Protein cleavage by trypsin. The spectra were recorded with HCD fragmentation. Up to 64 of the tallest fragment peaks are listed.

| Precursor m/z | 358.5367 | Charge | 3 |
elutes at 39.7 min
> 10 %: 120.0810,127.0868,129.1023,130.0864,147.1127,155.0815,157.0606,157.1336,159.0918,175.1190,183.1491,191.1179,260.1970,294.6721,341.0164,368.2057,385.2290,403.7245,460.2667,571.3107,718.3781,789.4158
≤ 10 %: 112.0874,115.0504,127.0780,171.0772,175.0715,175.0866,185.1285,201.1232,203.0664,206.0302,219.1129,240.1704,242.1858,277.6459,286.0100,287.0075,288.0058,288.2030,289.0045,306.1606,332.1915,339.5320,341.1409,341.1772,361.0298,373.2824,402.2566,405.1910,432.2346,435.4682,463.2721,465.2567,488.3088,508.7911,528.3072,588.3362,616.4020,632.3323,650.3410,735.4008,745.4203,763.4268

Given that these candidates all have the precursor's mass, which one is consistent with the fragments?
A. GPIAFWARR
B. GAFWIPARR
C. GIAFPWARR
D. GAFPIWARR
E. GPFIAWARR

Candidate A.

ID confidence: 0.99
Peak identities:
112.09: R-NH3 immonium
120.08: F immonium
127.09: a2
155.08: b2
157.13: int(IA-CO)
159.09: W immonium
175.12: y1
185.13: int(IA)
191.12: int(AF-CO)
219.11: int(AF)
240.17: a3
294.67: y4²⁺
339.53: y8³⁺
368.21: y5²⁺
385.23: y3-NH3
402.26: y3
403.72: y6²⁺
405.19: int(AFW)
460.27: y7²⁺
508.79: y8²⁺
571.31: y4-NH3
588.34: y4
718.38: y5-NH3
735.40: y5
789.42: y6-NH3